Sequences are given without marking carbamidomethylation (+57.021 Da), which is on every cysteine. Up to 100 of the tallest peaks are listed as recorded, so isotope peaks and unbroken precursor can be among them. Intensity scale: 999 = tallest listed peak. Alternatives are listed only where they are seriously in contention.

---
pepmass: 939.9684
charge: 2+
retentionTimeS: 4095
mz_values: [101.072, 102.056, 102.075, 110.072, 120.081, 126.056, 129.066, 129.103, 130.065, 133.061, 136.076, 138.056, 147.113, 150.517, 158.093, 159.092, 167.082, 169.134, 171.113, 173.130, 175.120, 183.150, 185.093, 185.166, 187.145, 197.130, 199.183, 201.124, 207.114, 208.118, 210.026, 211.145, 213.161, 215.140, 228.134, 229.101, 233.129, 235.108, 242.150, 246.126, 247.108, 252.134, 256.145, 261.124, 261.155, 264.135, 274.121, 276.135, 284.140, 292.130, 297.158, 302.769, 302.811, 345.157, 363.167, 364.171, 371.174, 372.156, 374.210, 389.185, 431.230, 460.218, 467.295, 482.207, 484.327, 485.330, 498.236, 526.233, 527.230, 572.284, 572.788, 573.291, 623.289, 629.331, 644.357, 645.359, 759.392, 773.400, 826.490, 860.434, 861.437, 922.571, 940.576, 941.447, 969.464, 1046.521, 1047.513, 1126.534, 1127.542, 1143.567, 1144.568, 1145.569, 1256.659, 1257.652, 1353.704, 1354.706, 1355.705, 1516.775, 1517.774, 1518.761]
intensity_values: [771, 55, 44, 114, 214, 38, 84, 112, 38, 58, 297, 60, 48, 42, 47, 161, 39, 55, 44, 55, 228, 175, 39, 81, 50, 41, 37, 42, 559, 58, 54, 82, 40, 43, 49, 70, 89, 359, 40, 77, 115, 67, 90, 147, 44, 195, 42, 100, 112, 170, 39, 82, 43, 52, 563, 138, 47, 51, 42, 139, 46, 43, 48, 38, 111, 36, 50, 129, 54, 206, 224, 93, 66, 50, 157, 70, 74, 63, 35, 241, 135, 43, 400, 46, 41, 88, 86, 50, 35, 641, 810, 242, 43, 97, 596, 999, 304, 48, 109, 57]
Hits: {"SFQYPLPWSECPVIR": 0.99}
Mods: only the fixed ones
Chemical formula: C88H127N21O23S
Theoretical neutral mass: 1877.9134 Da
Intensity explained: 70%
Bond coverage: 11 of 14
Order not shown by the fragments: S1-F2, P12-I14
Marked peaks: 1144.568 y(9) M+1, 101.072 immonium Q, 1143.567 y(9), 1353.704 y(11), 363.167 b(3), 207.114 a(2), 235.108 b(2), 136.076 immonium Y, 1145.569 y(9) M+2, 860.434 y(7), 175.120 y(1), 572.788 y(9)²⁺ M+1, 120.081 immonium F, 572.284 y(9)²⁺, 264.135 int QY-CO, 183.150 int PL-CO, 292.130 int QY, 159.092 immonium W, 644.357 y(5), 261.124 int YP, 389.185 int QYP, 364.171 b(3) M+1, 861.437 y(7) M+1, 526.233 b(4), 284.140 int PW, 484.327 y(4), 276.135 int FQ, 573.291 y(9)²⁺ M+2, 256.145 int PW-CO, 233.129 int YP-CO, 1046.521 y(8), 211.145 int PL, 185.166 int VI-CO, 246.126 int WS-CO, 645.359 y(5) M+1, 623.289 b(5), 773.400 y(6), 208.118 a(2) M+1, 102.056 immonium E, 169.134 int PV-CO, 345.157 b(3)-H2O, 1126.534 y(9)-NH3, 498.236 a(4), 1516.775 y(12), 467.295 y(4)-NH3, 371.174 int PWS, 158.093 y(1)-NH3, 102.075 immonium Q M+1, 1256.659 y(10), 274.121 int WS, 374.210 int YPL, 197.130 int PV, 213.161 int VI, 485.330 y(4) M+1, 1127.542 y(9)-NH3 M+1

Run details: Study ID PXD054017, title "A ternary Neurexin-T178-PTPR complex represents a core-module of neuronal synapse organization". Organisms in this study: Mus musculus and Rattus norvegicus. Peptides were generated by digestion with trypsin. Precursors were fragmented using HCD.